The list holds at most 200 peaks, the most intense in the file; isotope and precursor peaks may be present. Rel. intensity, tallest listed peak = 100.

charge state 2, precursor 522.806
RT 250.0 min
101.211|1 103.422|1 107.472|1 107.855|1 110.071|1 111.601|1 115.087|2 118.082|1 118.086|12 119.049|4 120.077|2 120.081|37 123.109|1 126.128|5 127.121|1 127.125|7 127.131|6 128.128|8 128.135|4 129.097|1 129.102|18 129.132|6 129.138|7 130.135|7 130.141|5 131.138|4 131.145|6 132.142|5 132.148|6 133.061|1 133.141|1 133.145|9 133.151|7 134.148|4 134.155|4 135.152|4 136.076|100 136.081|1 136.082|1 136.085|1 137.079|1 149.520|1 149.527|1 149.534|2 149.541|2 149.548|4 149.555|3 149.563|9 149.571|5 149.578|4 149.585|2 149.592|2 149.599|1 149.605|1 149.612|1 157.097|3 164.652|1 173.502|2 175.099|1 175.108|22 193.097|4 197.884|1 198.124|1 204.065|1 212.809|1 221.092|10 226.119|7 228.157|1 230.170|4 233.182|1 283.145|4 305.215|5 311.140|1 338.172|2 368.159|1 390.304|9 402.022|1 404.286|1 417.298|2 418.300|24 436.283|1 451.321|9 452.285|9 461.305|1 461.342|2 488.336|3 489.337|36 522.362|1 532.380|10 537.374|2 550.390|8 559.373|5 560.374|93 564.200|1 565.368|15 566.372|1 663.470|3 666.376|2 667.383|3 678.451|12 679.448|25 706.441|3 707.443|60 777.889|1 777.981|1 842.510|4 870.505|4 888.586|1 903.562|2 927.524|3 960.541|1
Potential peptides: {"(+304.21)-LAAFYGV": "very strong"}
Chemical formula: C45[13C]7H78N8[15N]2O12 | Monoisotopic mass: 1043.5976 Da | Backbone bonds with an ion: 6 of 6 | Precursor neutral mass: 1043.597 Da
Explained peaks:
ion	m/z
y1 +V	118.09
y2 +G	175.11
y3 +Y	338.17
b1 +(+304.21)-L	418.30
b2 +A	489.34
b3 +A	560.37
b4 +F	707.44
b5 +Y	870.51
b6 +G	927.52
y2-H2O	157.10
a1	390.30
a2	461.34
a3	532.38
a4	679.45
a5	842.51
int(YG-CO)	193.10
int(YG)	221.09
int(FY-CO)	283.15
int(FY)	311.14
int(FYG)	368.16
imm(F)	120.08
imm(Y)	136.08
whole tag	305.22
reporter	126.13
reporter	127.12
reporter	127.13
reporter	127.13
reporter	128.13
reporter	128.14
reporter	129.13
reporter	129.14
reporter	130.14
reporter	130.14
reporter	131.14
reporter	131.15
reporter	132.14
reporter	132.15
reporter	133.14
reporter	133.15
reporter	133.15
reporter	134.15
reporter	134.16
reporter	135.15

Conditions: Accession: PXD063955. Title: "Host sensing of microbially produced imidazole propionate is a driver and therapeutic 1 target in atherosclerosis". Derived from Mus musculus. Digest: trypsin. MS/MS on Orbitrap Fusion, fragmentation by HCD.